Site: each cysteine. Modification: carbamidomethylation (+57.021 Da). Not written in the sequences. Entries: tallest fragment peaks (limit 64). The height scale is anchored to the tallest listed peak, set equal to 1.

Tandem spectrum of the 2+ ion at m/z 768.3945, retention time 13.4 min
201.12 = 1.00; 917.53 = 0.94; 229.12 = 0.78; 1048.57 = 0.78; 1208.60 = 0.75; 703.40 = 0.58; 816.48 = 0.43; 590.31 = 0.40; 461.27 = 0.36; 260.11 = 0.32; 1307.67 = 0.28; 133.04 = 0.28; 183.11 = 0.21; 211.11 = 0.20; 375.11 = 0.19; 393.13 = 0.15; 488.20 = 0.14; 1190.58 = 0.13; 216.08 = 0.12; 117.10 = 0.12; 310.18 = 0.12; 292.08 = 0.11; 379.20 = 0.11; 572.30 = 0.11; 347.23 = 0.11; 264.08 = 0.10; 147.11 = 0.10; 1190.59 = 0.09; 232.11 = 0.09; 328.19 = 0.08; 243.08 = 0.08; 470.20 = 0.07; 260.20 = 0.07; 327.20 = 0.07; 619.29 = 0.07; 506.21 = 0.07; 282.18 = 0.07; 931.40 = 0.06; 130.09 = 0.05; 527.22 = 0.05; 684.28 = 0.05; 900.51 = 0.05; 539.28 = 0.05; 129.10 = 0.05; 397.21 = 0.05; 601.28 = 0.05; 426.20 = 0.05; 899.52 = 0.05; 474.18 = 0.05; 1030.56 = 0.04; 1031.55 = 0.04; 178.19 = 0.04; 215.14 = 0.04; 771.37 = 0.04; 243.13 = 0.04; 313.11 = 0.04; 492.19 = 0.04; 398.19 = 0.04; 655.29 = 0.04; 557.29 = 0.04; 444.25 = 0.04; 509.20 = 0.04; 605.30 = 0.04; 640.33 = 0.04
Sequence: EVVCMTLLENSIK
Confidence: 0.99
Lower-ranked matches: none in contention
Mass error: +0.6 ppm; Bond coverage: 11 of 12; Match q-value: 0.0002; Observed mass: 1534.774 Da
Ions assigned: [(201.12, "a2"), (917.53, "y8"), (229.12, "b2"), (1048.57, "y9"), (1208.60, "y10"), (703.40, "y6"), (816.48, "y7"), (590.31, "y5"), (461.27, "y4"), (260.11, "int(VC)"), (1307.67, "y11"), (133.04, "imm. C(cam)"), (211.11, "b2-H2O"), (375.11, "int(CMT-H2O)"), (393.13, "int(CMT)"), (310.18, "b3-H2O"), (292.08, "int(CM)"), (572.30, "y5-H2O"), (347.23, "y3"), (264.08, "int(CM-CO)"), (147.11, "y1"), (1190.59, "y10-H2O"), (232.11, "int(VC-CO)"), (328.19, "b3"), (470.20, "b4-H2O"), (260.20, "y2"), (506.21, "int(CMTL)"), (130.09, "y1-NH3"), (129.10, "y1-H2O"), (899.52, "y8-H2O"), (1030.56, "y9-H2O"), (1031.55, "y9-NH3"), (215.14, "int(TL)"), (243.13, "int(LE)"), (492.19, "int(VCMT)"), (444.25, "y4-NH3")]

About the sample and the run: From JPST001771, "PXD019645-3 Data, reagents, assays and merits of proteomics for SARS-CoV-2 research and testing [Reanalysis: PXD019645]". Sample conditions: material: cells. The digest was prepared with trypsin. Instrument | Orbitrap Fusion Lumos.